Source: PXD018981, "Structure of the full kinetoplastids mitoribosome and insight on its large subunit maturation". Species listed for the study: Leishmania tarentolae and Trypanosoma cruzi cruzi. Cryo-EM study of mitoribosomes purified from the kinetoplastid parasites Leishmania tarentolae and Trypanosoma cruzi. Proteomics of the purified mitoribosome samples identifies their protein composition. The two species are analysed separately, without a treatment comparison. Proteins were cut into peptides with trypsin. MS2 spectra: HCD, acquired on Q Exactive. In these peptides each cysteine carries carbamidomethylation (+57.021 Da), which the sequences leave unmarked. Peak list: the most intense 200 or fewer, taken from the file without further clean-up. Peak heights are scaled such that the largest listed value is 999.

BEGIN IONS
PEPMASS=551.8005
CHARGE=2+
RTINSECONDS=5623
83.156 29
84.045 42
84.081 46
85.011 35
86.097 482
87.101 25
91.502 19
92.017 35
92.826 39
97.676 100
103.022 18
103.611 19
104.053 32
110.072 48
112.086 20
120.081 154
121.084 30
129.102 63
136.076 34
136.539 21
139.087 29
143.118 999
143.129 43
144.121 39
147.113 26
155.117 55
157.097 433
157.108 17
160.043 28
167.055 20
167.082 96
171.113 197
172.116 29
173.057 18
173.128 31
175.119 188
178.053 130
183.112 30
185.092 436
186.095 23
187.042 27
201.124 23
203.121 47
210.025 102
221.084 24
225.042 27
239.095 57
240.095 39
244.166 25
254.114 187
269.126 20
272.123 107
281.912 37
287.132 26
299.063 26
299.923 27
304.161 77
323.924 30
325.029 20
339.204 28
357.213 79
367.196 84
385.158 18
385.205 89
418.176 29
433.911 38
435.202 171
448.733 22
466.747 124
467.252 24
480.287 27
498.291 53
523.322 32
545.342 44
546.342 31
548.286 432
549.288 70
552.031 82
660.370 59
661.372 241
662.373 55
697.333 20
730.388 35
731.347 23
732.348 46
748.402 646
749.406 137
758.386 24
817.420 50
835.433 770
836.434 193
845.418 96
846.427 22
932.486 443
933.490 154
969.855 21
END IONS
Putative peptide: GIPSSIIMER
Estimated probability: 0.99
Could also be: none
Chemical formula: C47H83N13O15S
Calculated monoisotopic mass: 1101.5852 Da
Precursor mass error: +1.1 ppm
Bonds covered: 8 of 9
Stretches of unproven order: G1-I2
Peaks accounted for: 175.119: y1 | 304.161: y2 | 435.202: y3 | 548.286: y4 | 661.372: y5 | 748.402: y6 | 835.433: y7 | 932.486: y8 | 466.747: y8(2+) | 171.113: b2 | 157.108: y1-H2O | 287.132: y2-NH3 | 418.176: y3-NH3 | 730.388: y6-H2O | 817.420: y7-H2O | 143.118: a2 | 157.097: int PS-CO | 167.082: int PS-H2O | 173.128: int SI-CO | 183.112: int SI-H2O | 185.092: int PS | 201.124: int SI | 254.114: int PSS-H2O | 272.123: int PSS | 385.205: int IPSS | 498.291: int PSSII | 84.045: imm E-H2O | 86.097: imm L/I | 104.053: imm M | 112.086: imm R-NH3 | 87.101: imm L/I iso1 | 144.121: a2 iso1 | 172.116: b2 iso1 | 186.095: int PS iso1 | 467.252: y8(2+) iso1 | 549.288: y4 iso1 | 662.373: y5 iso1 | 749.406: y6 iso1 | 836.434: y7 iso1 | 933.490: y8 iso1